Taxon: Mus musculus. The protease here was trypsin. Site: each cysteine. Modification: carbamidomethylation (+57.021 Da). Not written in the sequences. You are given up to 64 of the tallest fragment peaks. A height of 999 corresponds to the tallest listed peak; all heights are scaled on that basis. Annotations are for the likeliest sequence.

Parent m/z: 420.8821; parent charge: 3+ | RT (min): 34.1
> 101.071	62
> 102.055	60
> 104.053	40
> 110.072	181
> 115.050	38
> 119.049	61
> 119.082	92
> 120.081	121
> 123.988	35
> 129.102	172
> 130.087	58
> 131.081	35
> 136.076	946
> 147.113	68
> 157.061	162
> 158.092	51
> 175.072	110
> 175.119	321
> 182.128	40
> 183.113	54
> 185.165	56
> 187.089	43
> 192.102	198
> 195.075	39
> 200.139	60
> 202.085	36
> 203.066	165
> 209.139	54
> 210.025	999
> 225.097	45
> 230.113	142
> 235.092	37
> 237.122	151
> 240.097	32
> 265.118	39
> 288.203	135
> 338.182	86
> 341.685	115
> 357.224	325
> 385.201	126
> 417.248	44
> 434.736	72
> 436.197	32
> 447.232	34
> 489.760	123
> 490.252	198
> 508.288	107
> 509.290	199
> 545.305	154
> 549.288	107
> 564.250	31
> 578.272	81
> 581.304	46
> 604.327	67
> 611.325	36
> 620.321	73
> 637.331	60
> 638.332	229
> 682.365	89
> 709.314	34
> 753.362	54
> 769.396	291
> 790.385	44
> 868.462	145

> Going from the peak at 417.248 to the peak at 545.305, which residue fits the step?
The residue mass of glutamine (Q) is 128.059, which matches the gap of 128.057.

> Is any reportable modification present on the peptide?
The answer is no.

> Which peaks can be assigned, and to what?
y1	175.119
y2	288.203
y3	417.248
y4	545.305
y5	682.365
y5 2+	341.685
y6	769.396
y6 2+	385.201
y7	868.462
y7 2+	434.736
y9 2+	549.288
b2	265.118
y1-NH3	158.092
y8-H2O 2+	489.760
y8-NH3 2+	490.252
a2	237.122
SH internal	225.097
TQ internal	230.113
immonium Q	101.071
immonium E	102.055
immonium H	110.072
immonium Y	136.076

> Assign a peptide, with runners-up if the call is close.
* YTQVSHQELR: 0.99

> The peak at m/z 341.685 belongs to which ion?
m/z 341.685 = y5 2+; the last 5 residues (HQELR), charge 2+.